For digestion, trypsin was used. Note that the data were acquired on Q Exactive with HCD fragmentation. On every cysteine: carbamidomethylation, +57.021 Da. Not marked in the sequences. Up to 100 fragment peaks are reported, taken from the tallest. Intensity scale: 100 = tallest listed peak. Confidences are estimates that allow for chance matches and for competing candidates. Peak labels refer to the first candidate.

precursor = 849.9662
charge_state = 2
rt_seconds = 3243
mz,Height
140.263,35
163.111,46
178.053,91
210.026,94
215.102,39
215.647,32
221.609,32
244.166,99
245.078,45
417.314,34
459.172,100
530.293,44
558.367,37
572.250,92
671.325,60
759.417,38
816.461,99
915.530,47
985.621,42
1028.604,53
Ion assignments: {"b2": 215.102, "y2": 244.166, "int(DE)": 245.078, "b4": 459.172, "b5": 572.250, "b6": 671.325, "y8": 816.461, "y9": 915.530, "y10": 1028.604}
Leading candidate: DVDEIVLVGGSTR(cit)IPK - 40%